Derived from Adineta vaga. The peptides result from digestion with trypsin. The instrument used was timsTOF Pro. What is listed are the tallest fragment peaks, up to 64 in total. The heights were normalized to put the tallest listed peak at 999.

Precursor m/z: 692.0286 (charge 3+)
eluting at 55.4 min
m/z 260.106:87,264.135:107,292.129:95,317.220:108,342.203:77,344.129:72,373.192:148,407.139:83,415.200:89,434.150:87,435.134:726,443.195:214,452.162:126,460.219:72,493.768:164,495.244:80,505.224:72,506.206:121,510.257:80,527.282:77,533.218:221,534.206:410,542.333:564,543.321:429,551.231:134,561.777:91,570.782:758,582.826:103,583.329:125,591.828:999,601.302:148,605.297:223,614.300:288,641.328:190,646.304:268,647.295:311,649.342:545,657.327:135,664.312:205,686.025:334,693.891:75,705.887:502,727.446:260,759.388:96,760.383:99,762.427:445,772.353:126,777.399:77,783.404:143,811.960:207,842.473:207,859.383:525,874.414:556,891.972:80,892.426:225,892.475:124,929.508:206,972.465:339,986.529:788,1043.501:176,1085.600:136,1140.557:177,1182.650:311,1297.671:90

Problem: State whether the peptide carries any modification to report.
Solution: Yes, as follows: carbamidomethylation on C3.

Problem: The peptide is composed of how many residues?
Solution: Number of residues: 19.

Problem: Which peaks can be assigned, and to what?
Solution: 317.220 [y3] | 542.333 [y5] | 727.446 [y7] | 842.473 [y8] | 929.508 [y9] | 986.529 [y10] | 493.768 [y10++] | 1085.600 [y11] | 1182.650 [y12] | 591.828 [y12++] | 1297.671 [y13] | 649.342 [y13++] | 705.887 [y14++] | 762.427 [y15++] | 811.960 [y16++] | 891.972 [y17++] | 292.129 [b2] | 452.162 [b3] | 551.231 [b4] | 664.312 [b5] | 777.399 [b6] | 892.426 [b7] | 582.826 [y12-H2O++] | 434.150 [b3-H2O] | 435.134 [b3-NH3] | 533.218 [b4-H2O] | 534.206 [b4-NH3] | 646.304 [b5-H2O] | 647.295 [b5-NH3] | 759.388 [b6-H2O] | 760.383 [b6-NH3] | 874.414 [b7-H2O] | 972.465 [b8-NH3] | 264.135 [a2] | 686.025 [parent-H2O+++] | 260.106 [C(+57.02)V internal] | 342.203 [ILD internal] | 373.192 [C(+57.02)VI internal] | 583.329 [y12-H2O++ 13C] | 892.475 [y17++ 13C]

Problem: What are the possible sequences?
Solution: {"QYC(+57.02)VILDPVGSDGKPQLGK": "secure"}

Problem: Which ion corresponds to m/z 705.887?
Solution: Ion: y14++. m/z: 705.887. Corresponds to the last 14 residues (LDPVGSDGKPQLGK), charge 2+.

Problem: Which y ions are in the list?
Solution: y3, y5, y7, y8, y9, y10, y11, y12, y13, y14, y15, y16 and y17.

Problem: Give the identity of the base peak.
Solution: At m/z 591.828 the ion is y12++, which denotes the last 12 residues (PVGSDGKPQLGK), charge 2+.

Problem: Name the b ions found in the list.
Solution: b2, b3, b4, b5, b6 and b7.